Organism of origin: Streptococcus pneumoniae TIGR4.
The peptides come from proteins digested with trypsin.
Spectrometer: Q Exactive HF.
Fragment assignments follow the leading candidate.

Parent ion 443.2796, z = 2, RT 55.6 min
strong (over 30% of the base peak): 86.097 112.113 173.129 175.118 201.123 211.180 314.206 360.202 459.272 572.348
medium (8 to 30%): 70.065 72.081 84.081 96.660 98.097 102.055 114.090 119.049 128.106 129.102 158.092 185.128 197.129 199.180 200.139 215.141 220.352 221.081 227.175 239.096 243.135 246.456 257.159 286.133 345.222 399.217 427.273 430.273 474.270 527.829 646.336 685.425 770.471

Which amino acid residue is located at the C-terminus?
R = arginine.

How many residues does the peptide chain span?
Length: 9 residues.

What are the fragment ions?
m/z 175.118: y1 +R
m/z 360.202: y4 +GAG
m/z 459.272: y5 +V
m/z 572.348: y6 +I
m/z 685.425: y7 +L
m/z 201.123: b2 +SL
m/z 314.206: b3 +L
m/z 158.092: y1-NH3
m/z 173.129: a2
m/z 199.180: internal LL-CO
m/z 227.175: internal LL
m/z 72.081: immonium V
m/z 86.097: immonium L/I

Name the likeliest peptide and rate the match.
- SLLIVGAGR, near certain, 99%